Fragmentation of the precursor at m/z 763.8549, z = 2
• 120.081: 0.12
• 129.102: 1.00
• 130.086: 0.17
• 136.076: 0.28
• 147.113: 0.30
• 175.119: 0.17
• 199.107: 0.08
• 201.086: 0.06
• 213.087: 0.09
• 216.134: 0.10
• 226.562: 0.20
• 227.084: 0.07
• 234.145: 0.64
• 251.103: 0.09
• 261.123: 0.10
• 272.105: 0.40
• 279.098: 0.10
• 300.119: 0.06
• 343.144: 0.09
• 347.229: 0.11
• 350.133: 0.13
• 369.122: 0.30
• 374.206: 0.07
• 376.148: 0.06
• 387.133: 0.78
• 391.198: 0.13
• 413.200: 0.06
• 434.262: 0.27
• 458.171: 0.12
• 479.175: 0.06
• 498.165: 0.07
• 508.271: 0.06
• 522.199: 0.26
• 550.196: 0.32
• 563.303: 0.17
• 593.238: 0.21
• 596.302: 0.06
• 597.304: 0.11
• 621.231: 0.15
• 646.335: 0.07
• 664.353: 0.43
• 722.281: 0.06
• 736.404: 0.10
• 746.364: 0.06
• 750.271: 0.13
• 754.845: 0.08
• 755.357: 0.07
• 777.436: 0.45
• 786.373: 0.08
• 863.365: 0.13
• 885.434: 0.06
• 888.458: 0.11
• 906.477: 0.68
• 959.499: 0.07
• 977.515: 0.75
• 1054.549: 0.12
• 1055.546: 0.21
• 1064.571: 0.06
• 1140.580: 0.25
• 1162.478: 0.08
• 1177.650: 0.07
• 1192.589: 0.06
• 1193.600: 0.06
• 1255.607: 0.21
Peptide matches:
1. C(+39.99)KDYAELTESISK [75%]
Precursor neutral mass: 1525.695 Da
Fragment assignments:
| m/z | ion |
|---|---|
| 129.102 | y1-18 |
| 130.086 | y1-17 |
| 136.076 | imm(Y) |
| 147.113 | y1 |
| 201.086 | AE internal |
| 216.134 | y2-18 |
| 234.145 | y2 |
| 251.103 | DY-28 internal |
| 272.105 | b2 |
| 279.098 | DY internal |
| 347.229 | y3 |
| 350.133 | DYA internal |
| 369.122 | b3-18 |
| 387.133 | b3 |
| 434.262 | y4 |
| 479.175 | DYAE internal |
| 522.199 | a4 |
| 550.196 | b4 |
| 563.303 | y5 |
| 593.238 | a5 |
| 621.231 | b5 |
| 646.335 | y6-18 |
| 664.353 | y6 |
| 722.281 | a6 |
| 750.271 | b6 |
| 754.845 | parent-18^2 |
| 777.436 | y7 |
| 863.365 | b7 |
| 888.458 | y8-18 |
| 906.477 | y8 |
| 959.499 | y9-18 |
| 977.515 | y9 |
| 1140.580 | y10 |
| 1162.478 | b10-18 |
| 1255.607 | y11 |

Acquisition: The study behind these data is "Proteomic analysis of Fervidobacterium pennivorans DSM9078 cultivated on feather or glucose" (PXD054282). The sample was prepared from Fervidobacterium pennivorans DSM 9078. Experimental condition: strain: DSM 9078; genome: CP003260. Enzymatic digestion was performed using trypsin. Note that the instrument was Orbitrap Exploris 480.